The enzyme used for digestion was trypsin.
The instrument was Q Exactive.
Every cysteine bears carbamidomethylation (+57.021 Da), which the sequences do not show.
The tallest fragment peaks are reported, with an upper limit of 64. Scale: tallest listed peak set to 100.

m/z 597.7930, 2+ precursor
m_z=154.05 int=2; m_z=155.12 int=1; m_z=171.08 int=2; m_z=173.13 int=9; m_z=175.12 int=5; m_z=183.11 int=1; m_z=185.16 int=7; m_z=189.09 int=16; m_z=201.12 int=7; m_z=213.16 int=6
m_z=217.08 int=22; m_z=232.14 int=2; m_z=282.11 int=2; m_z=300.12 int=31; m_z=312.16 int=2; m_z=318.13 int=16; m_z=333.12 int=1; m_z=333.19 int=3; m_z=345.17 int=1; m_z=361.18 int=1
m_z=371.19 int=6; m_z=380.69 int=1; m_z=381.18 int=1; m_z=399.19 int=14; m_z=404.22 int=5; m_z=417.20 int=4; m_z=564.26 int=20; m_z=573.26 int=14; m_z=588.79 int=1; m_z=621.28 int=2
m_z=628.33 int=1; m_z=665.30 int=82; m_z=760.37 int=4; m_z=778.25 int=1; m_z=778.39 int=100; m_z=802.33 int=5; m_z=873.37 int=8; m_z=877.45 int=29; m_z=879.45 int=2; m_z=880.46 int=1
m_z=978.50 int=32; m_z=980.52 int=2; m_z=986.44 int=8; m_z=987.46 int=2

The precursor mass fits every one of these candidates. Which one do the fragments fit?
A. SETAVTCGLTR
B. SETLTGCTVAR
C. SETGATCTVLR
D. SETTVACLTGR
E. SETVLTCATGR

E fits best. Matched fragment ions of the b and y series: 5 for A, 5 for B, 5 for C, 7 for D and 12 for E.

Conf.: high
Peak assignments:
175.12: y1
232.14: y2
333.19: y3
404.22: y4
564.26: y5
665.30: y6
778.39: y7
877.45: y8
978.50: y9
217.08: b2
318.13: b3
417.20: b4
760.37: y7-18
380.69: y7-18^2
381.18: y7-17^2
300.12: b3-18
399.19: b4-18
189.09: a2
588.79: precursor-18^2
173.13: internal TV-28
183.11: internal TV-18
185.16: internal VL-28
201.12: internal TV
213.16: internal VL
333.12: internal TCA